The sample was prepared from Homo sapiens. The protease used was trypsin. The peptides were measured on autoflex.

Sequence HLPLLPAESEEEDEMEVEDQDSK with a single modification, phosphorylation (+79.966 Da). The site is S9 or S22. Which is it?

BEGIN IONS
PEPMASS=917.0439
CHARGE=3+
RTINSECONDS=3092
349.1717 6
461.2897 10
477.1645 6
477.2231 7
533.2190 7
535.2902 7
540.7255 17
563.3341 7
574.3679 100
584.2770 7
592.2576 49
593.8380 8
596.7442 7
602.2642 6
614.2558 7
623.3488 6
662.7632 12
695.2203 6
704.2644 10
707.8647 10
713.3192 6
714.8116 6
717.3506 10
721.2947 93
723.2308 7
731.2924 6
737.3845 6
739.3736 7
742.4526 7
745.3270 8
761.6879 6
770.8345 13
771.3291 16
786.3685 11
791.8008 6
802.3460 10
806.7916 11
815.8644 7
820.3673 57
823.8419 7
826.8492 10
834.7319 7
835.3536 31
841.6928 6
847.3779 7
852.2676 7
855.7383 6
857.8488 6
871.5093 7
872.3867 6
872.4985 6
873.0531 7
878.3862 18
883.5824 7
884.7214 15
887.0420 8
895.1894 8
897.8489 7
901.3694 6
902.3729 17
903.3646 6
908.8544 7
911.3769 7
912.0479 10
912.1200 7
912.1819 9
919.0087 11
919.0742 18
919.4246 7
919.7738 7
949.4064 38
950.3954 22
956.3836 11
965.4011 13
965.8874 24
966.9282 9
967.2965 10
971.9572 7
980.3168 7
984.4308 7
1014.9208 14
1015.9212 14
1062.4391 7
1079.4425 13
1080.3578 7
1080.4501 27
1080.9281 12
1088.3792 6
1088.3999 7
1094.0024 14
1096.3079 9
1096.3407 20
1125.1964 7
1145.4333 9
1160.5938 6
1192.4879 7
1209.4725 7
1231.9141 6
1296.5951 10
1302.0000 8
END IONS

With the modification at S9, the peptide reads HLPLLPAES[Phospho]EEEDEMEVEDQDSK. Checked against y5+ at 592.2576, y6+ at 721.2947 and y7+ at 820.3673: S9 fits, no fit for S22.

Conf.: 0.99
Fragment assignments: 349.1717 y3+, 461.2897 b4+, 477.2231 y4+, 535.2902 b10-H3PO4++, 540.7255 y9++, 574.3679 b5+, 584.2770 b10++, 592.2576 y5+, 596.7442 y10-NH3++, 662.7632 y11++, 704.2644 y6-NH3+, 713.3192 b12++, 721.2947 y6+, 742.4526 b7+, 770.8345 b13++, 771.3291 b13++ isotope, 786.3685 b14-H3PO4++, 791.8008 y13++, 802.3460 y7-H2O+, 820.3673 y7+, 835.3536 b14++, 871.5093 b8+, 911.3769 p-NH3+++, 949.4064 y8+, 956.3836 b16-H2O++, 965.4011 b16++, 1014.9208 b17++, 1062.4391 y9-H2O+, 1079.4425 b18++, 1080.4501 y9+, 1088.3999 y18++, 1192.4879 y10-NH3+, 1209.4725 y10+, 1296.5951 b11+, 1302.0000 b22++